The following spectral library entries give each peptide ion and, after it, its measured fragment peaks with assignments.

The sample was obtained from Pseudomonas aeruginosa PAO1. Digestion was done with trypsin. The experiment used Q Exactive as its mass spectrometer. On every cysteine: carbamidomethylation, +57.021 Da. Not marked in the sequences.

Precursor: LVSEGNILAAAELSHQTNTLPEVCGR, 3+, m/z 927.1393
175.119 6 y1
185.165 85 a2
189.087 7 int. SE-CO
200.139 3 int. NI-CO
213.159 41 b2
217.082 15 int. SE
228.135 2 int. NI
232.140 8 y2
256.165 2 int. LAA
266.124 3 int. HQ
274.103 7 int. SEG
282.180 7 b3-H2O
285.154 7 int. GNI
300.190 14 b3
301.115 3 int. EGN
343.161 3 int. AAAE
368.191 3
375.143 2 y3-NH3
388.146 15 int. SEGN
392.169 17 y3
411.222 5 b4-H2O
466.192 6
468.245 3 b5-H2O
473.234 11
483.219 6
484.203 11
491.238 14 y4
501.230 16
555.276 7
565.258 3 y10-NH3²⁺
579.278 6
582.288 3 b6-H2O
583.274 9 b6-NH3
596.303 5
597.292 5
600.298 7 b6
614.311 5
620.278 3 y5
643.337 3
668.349 8
685.360 5
696.352 6 b7-NH3
700.309 7 y6-NH3
706.344 10 y12²⁺
713.384 7 b7
717.332 100 y6
749.854 7 y13²⁺
806.900 5
830.420 15 y7
897.435 3 y16-H2O²⁺
897.918 3 y16-NH3²⁺
906.434 12 y16²⁺
921.477 6 parent-NH3³⁺
931.467 13 y8
933.458 6 y17-NH3²⁺
941.959 23 y17²⁺
968.470 5 y18-H2O²⁺
968.967 7 y18-NH3²⁺
977.473 28 y18²⁺
1025.515 9 y19-NH3²⁺
1026.001 7
1034.016 39 y19²⁺
1045.514 18 y9
1090.551 10 y20²⁺
1130.550 3
1146.551 29 y10
1148.079 9
1167.581 3 y22-NH3²⁺
1176.100 12 y22²⁺
1176.594 23 y22²⁺ iso1
1179.635 3
1219.584 3
1232.603 3
1237.621 3
1240.610 5 y23²⁺
1257.598 7 y11-NH3
1274.618 27 y11
1275.619 27 y24-NH3²⁺
1276.100 9
1284.134 31 y24²⁺
1285.599 14
1333.674 6 y25²⁺
1350.684 6
1411.665 19 y12
1471.740 5
1481.678 3 y13-NH3
1498.709 22 y13
1611.790 10 y14
1612.777 13
1634.850 2
1635.850 3
1740.824 7 y15
1741.830 10 y15 iso1
1811.880 11 y16
1851.968 3
1882.913 8 y17
1953.922 6 y18
1954.948 8
2067.028 3 y19
2067.988 3
Conf.: 99%